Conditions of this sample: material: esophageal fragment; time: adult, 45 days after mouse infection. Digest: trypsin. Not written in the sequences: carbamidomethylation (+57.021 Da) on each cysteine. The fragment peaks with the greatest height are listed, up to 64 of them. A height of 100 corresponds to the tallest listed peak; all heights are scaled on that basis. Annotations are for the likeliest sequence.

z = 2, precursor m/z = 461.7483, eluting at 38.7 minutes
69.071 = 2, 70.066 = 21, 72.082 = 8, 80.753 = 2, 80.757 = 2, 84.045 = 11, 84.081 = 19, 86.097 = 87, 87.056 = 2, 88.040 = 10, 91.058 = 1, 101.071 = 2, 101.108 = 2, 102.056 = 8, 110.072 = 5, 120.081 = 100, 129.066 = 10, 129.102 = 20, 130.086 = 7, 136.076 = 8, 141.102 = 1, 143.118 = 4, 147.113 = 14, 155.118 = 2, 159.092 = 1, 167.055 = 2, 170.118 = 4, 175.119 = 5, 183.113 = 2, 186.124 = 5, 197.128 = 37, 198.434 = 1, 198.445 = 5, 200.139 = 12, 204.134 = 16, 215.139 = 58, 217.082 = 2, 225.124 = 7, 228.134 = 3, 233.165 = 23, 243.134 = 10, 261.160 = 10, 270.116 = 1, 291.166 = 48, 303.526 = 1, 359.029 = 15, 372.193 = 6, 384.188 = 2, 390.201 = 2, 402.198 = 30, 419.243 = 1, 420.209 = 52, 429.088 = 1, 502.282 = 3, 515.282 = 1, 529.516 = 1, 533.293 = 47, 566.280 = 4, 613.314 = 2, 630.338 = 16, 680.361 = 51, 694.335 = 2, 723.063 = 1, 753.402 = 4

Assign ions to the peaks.
- 147.113: y_1
- 204.134: y_2
- 291.166: y_3
- 420.209: y_4
- 533.293: y_5
- 680.361: y_6
- 243.134: b_2
- 390.201: b_3
- 129.102: y_1-H2O
- 130.086: y_1-NH3
- 186.124: y_2-H2O
- 402.198: y_4-H2O
- 515.282: y_5-H2O
- 225.124: b_2-H2O
- 372.193: b_3-H2O
- 102.056: a_1
- 215.139: a_2
- 217.082: ES internal
- 233.165: IF-CO internal
- 261.160: IF internal
- 84.045: Imm-E-H2O
- 84.081: Imm-K-NH3
- 86.097: Imm-L/I
- 101.108: Imm-K
- 120.081: Imm-F

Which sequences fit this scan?
EIFLESGK
Reliability: 99%
Lower-ranked matches: nothing close

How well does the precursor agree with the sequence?
The error is +1.4 ppm relative to the theoretical m/z of 461.7477.